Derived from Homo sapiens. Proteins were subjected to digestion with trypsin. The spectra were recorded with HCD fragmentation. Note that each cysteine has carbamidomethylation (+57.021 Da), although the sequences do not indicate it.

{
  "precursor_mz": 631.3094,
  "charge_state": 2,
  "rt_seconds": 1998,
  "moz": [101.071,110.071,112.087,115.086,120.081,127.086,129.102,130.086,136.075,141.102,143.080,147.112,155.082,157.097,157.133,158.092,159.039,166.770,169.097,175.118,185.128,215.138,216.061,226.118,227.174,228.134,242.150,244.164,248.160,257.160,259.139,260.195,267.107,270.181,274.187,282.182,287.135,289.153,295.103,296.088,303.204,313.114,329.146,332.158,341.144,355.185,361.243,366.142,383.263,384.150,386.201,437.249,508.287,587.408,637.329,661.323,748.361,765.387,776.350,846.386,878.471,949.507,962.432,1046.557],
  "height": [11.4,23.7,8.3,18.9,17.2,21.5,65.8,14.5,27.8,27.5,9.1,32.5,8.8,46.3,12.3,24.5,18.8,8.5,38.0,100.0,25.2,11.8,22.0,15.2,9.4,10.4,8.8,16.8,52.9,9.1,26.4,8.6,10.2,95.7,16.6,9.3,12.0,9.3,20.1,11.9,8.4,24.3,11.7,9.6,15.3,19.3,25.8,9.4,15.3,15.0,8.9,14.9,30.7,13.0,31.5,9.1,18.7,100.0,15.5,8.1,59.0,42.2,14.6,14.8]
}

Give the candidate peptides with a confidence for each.
(+43.01)-N(+0.98)GPALQEAYVR
Match confidence: 0.99

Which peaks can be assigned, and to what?
175.118 [y1+], 765.387 [y6+], 878.471 [y7+], 949.507 [y8+], 169.097 [int. PA], 637.329 [y5+], 508.287 [y4+], 136.075 [imm Y], 141.102 [int. PA-CO], 185.128 [int. AL], 158.092 [y1-NH3+], 313.114 [b3+], 216.061 [b2+], 127.086 [int. GP-CO], 295.103 [b3-H2O+], 159.039 [b1+], 748.361 [y6-NH3+], 274.187 [y2+], 226.118 [int. GPA], 384.150 [b4+], 437.249 [y3+], 1046.557 [y9+], 157.133 [int. AL-CO], 296.088 [b3-NH3+], 329.146 [int. QEA], 101.071 [imm Q], 366.142 [b4-H2O+], 282.182 [int. PAL], 257.160 [y2-NH3+], 242.150 [int. LQ], 155.082 [int. GP], 112.087 [imm R-NH3]

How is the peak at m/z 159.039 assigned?
The ion at m/z 159.039 is b1+, corresponding to the first residue (N), charge 1+.

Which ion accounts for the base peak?
The m/z 175.118 peak is y1+, meaning the last residue (R), charge 1+.

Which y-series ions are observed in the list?
y1, y2, y3, y4, y5, y6, y7, y8 and y9.

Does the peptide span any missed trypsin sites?
No missed sites.